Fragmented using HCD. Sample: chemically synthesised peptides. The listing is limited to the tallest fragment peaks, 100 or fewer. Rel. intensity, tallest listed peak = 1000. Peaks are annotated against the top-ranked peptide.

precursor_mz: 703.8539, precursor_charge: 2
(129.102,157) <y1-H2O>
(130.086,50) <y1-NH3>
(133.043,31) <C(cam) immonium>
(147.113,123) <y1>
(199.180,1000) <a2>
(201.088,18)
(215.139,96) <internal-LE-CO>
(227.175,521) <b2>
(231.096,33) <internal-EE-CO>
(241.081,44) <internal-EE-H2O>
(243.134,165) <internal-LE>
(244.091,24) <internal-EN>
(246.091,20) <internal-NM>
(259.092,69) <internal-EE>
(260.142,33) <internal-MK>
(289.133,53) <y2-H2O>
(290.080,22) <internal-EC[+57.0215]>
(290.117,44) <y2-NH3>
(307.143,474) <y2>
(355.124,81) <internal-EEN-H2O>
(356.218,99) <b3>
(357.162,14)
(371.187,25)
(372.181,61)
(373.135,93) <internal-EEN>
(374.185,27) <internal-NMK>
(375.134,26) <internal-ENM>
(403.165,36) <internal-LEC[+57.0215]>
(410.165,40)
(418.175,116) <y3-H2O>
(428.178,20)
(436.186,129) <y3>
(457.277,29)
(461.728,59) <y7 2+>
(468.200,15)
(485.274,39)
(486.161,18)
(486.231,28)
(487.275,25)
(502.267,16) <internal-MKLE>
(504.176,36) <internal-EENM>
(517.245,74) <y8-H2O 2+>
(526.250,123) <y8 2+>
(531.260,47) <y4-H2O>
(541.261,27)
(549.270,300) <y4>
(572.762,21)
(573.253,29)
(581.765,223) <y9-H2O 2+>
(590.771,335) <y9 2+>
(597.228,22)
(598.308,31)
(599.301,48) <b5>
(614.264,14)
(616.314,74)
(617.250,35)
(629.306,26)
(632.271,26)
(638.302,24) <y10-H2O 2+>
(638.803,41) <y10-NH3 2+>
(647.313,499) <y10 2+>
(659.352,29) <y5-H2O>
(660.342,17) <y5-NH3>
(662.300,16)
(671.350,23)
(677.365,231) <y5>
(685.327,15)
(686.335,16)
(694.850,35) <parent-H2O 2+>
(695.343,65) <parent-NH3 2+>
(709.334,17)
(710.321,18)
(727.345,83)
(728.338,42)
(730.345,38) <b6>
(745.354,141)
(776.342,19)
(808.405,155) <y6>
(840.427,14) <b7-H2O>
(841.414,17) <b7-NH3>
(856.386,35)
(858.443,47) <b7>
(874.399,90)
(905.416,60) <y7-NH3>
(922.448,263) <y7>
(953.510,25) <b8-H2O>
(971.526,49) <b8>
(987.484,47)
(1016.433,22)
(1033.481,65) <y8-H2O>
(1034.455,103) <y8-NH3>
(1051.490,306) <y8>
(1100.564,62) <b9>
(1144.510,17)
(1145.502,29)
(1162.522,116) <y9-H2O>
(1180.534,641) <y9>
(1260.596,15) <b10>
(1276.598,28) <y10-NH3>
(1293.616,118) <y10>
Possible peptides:
1) ILEENMKLEC[+57.0215]K: near certain
Error: -0.9 ppm
Intensity explained: 86%